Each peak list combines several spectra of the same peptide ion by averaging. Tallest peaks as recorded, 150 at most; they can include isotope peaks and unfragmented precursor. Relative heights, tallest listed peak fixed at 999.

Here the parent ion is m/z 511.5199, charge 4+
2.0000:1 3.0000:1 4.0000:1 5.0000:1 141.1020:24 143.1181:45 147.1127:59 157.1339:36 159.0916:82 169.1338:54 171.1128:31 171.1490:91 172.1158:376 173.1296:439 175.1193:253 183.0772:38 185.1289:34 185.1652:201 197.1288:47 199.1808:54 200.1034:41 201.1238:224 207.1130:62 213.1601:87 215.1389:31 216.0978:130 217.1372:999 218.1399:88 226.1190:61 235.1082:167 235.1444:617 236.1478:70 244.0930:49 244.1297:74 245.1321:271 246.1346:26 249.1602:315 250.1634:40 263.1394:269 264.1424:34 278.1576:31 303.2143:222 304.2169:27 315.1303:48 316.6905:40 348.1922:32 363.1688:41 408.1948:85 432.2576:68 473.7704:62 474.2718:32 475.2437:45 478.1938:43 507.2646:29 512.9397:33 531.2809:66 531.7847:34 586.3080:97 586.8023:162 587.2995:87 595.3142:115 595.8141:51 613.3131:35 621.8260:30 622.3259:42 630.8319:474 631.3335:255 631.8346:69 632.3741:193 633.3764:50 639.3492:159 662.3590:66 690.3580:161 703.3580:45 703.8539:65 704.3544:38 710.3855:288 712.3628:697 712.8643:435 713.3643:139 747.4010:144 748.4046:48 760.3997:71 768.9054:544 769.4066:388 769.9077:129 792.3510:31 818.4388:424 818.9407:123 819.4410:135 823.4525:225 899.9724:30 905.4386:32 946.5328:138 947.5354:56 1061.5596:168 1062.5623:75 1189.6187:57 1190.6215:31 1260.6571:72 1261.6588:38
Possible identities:
1) MLYVIYAQDKADSLEKR: 99%
Chemical formula: C91H147N23O28S; Cleavages seen: 14 of 16; Residues the ladder does not order: M1-L2, S13-L14
Fragment matches:
175.12 → y1
303.21 → y2
432.26 → y3
632.37 → y5
316.69 → y5++
747.40 → y6
818.44 → y7
946.53 → y8
473.77 → y8++
1061.56 → y9
531.28 → y9++
1189.62 → y10
595.31 → y10++
1260.66 → y11
630.83 → y11++
712.36 → y12++
475.24 → y12+++
768.91 → y13++
899.97 → y15++
245.13 → b2
408.19 → b3
507.26 → b4
613.31 → b10++
586.31 → y10-H2O++
586.80 → y10-NH3++
621.83 → y11-H2O++
703.36 → y12-H2O++
703.85 → y12-NH3++
760.40 → y13-NH3++
217.14 → a2
173.13 → int(SL-CO)
185.17 → int(VI-CO)
200.10 → int(AQ)
201.12 → int(SL)
207.11 → int(YA-CO)
213.16 → int(VI)
216.10 → int(QD-CO)
235.11 → int(YA)
235.14 → int(YV-CO)
244.09 → int(QD)
244.13 → int(DK)
263.14 → int(YV)
315.13 → int(AQD)
348.19 → int(IYA)
363.17 → int(YAQ)
478.19 → int(YAQD)
218.14 → a2 isotope
236.15 → int(YV-CO) isotope
246.13 → b2 isotope
264.14 → int(YV) isotope
304.22 → y2 isotope
474.27 → y8++ isotope
531.78 → y9++ isotope
587.30 → y10-NH3++ isotope
595.81 → y10++ isotope
622.33 → y11-H2O++ isotope
631.33 → y11++ isotope
631.83 → y11++ 2nd isotope
633.38 → y5 isotope
704.35 → y12-NH3++ isotope
712.86 → y12++ isotope
713.36 → y12++ 2nd isotope
748.40 → y6 isotope
769.41 → y13++ isotope
769.91 → y13++ 2nd isotope
819.44 → y7 isotope
947.54 → y8 isotope
1062.56 → y9 isotope
1190.62 → y10 isotope
1261.66 → y11 isotope

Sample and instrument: Species sampled: Escherichia coli. The fragments were produced by HCD.